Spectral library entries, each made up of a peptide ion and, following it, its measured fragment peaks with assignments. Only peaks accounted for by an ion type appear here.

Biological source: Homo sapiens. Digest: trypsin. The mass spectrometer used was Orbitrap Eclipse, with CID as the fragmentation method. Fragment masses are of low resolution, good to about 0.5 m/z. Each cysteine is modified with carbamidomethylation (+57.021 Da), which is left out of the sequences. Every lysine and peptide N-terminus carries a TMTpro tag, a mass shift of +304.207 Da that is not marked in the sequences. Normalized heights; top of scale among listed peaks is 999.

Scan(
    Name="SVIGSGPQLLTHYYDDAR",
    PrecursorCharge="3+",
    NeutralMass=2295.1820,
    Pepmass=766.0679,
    Mz=[246.18,361.18,491.31,520.78,572.40,577.39,604.39,633.91,639.31,661.50,679.60,730.51,748.49,749.59,802.36,803.40,805.51,806.69,829.62,846.97,911.19,939.42,940.46,968.71,1017.25,1026.24,1030.63,1040.47,1041.47,1143.64,1153.55,1154.54,1256.85,1357.84],
    intensity=[90,34,32,24,102,24,74,24,57,32,64,27,72,34,84,28,104,33,80,26,34,120,37,207,95,999,44,149,57,26,64,29,46,36],
    label=["y2","y3","b2","y8++","b9++","y9++","b3","y10++","y5","b4","b11++","b5-H2O","b5","b5 isotope","y6","y6 isotope","b6","b6 isotope","b13++","y15++","b14++","y7","y7 isotope","b15++","b16-H2O++","b16++","b8","y8","y8 isotope","b9","y9","y9 isotope","b10","b11"]
)
Estimated confidence: almost certain

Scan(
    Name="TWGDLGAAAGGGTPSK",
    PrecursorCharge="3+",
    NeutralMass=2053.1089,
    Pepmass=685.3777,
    Mz=[318.30,451.34,480.93,516.44,538.63,565.49,574.48,580.40,603.00,622.57,631.53,635.43,636.46,659.94,701.58,710.54,736.56,750.12,775.43,793.58,832.52,889.54,1005.51,1076.60,1147.65,1148.62,1204.66],
    intensity=[79,142,98,49,361,72,247,83,186,75,237,899,254,255,77,999,53,122,50,125,65,139,73,83,108,53,58],
    label=["y3++","y1","y8-H2O++","y9-H2O++","y2 or b8++","b9-H2O++","b9++ or b2-H2O","y11-H2O++","b10++","b11-H2O++","b11++ or b3-H2O","y3","y3 isotope","b12++","b13-H2O++","b13++","y4","b14-H2O++","y5-H2O","y5","y6-H2O","y7-H2O","b7","b8","b9","b9 isotope","b10"]
)
Estimated confidence: almost certain